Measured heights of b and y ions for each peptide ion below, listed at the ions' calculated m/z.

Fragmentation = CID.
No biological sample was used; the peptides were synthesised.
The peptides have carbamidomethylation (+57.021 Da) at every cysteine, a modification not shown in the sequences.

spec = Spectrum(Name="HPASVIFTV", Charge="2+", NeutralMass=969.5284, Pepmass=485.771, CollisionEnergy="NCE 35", masses=[427.232, 752.409, 605.341, 853.457, 219.134, 366.202, 376.708, 492.257, 235.119], heights=[100, 39, 23, 20, 18, 13, 6, 2, 1], label=["b8^2+", "b7", "b6", "b8", "y2", "y3", "b7^2+", "b5", "b2"])

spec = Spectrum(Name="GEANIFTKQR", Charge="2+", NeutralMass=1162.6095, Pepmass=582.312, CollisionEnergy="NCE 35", masses=[489.280, 679.389, 532.320, 453.761, 792.473, 303.178, 485.235, 431.272, 906.516, 187.071, 372.151, 977.553, 396.740, 989.505, 553.801, 175.119, 258.108, 632.304, 733.352, 861.446], heights=[100, 90, 27, 19, 19, 13, 13, 12, 10, 7, 7, 7, 6, 5, 4, 3, 3, 3, 2, 2], label=["y8^2+", "y5", "y4", "y7^2+", "y6", "y2", "b5", "y3", "y7", "b2", "b4", "y8", "y6^2+", "b9", "y9^2+", "y1", "b3", "b6", "b7", "b8"])

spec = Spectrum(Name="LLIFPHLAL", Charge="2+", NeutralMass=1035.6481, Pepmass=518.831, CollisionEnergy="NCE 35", masses=[810.487, 697.403, 227.175, 550.335, 405.747, 340.259, 453.282, 487.328, 905.561, 462.289, 923.571, 834.524, 721.440], heights=[100, 51, 40, 26, 18, 15, 12, 8, 5, 3, 3, 2, 1], label=["y7", "y6", "b2", "y5", "y7^2+", "b3", "y4", "b4", "b8", "y8^2+", "y8", "b7", "b6"])

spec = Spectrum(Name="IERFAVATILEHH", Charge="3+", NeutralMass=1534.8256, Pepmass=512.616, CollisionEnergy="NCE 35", masses=[535.262, 648.346, 243.134, 422.178, 888.494, 410.719, 716.409, 787.446, 690.885, 501.293, 749.394, 375.201, 444.751, 156.077, 460.253, 617.341, 399.235, 324.677, 268.135, 711.878, 820.431, 1001.578, 394.227, 293.136, 647.357, 569.306, 622.356, 358.708, 557.835, 211.593, 309.174, 919.500, 1114.662], heights=[100, 46, 44, 42, 30, 28, 26, 26, 25, 24, 23, 22, 21, 18, 17, 17, 16, 13, 12, 11, 10, 10, 9, 8, 8, 4, 4, 2, 2, 1, 1, 1, 1], label=["y4", "y5", "b2", "y3", "b8", "y7^2+", "b6", "b7", "b12^2+", "b9^2+", "y6", "y6^2+", "b8^2+", "y1", "y8^2+", "b5", "b3", "y5^2+", "y4^2+", "y12^2+", "y7", "b9", "b7^2+", "y2", "y11^2+", "y10^2+", "b11^2+", "b6^2+", "b10^2+", "y3^2+", "b5^2+", "y8", "b10"])